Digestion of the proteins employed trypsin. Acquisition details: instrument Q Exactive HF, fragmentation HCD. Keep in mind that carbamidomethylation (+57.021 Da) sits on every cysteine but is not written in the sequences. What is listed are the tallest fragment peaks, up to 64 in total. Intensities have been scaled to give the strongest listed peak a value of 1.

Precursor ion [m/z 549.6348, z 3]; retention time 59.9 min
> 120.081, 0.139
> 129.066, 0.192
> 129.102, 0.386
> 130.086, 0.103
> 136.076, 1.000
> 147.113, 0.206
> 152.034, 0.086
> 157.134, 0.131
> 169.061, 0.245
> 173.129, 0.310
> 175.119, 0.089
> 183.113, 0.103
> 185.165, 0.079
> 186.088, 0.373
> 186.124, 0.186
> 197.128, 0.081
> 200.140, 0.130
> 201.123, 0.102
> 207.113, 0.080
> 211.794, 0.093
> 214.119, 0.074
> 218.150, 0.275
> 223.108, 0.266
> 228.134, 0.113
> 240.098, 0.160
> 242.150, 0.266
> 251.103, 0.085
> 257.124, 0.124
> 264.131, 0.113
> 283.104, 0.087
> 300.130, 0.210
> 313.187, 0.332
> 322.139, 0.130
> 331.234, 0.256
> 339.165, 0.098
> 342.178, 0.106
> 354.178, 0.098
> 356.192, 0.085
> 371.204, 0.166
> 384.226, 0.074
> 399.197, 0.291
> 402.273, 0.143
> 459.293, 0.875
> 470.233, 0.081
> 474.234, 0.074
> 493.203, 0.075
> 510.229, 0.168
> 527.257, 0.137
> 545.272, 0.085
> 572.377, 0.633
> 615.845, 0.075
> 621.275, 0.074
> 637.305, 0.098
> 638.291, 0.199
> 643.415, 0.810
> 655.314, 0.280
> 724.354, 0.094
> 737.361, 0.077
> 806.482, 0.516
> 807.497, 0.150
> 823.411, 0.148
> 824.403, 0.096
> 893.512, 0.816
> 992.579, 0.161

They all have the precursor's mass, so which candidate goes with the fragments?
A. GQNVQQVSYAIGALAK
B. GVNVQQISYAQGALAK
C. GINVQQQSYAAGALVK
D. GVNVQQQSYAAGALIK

It is A, GQNVQQVSYAIGALAK. Ion matches (b and y): 15 for A, 5 for B, 2 for C and 5 for D.

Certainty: 99%
Labelled peaks:
147.11  y1+
218.15  y2+
331.23  y3+
402.27  y4+
459.29  y5+
572.38  y6+
643.42  y7+
806.48  y8+
893.51  y9+
992.58  y10+
186.09  b2+
300.13  b3+
399.20  b4+
527.26  b5+
655.31  b6+
129.10  y1-H2O+
130.09  y1-NH3+
200.14  y2-H2O+
201.12  y2-NH3+
615.85  y12-H2O++
169.06  b2-NH3+
283.10  b3-NH3+
510.23  b5-NH3+
637.31  b6-H2O+
638.29  b6-NH3+
737.36  b7-NH3+
823.41  b8-H2O+
371.20  a4+
129.07  GA internal
186.12  NV-CO internal
214.12  NV internal
223.11  SY-CO internal
228.13  VQ internal
242.15  AIG internal
251.10  SY internal
257.12  QQ internal
313.19  AIGA internal
322.14  SYA internal
342.18  QNV internal
356.19  VQQ internal
470.23  QNVQ internal
136.08  immonium Y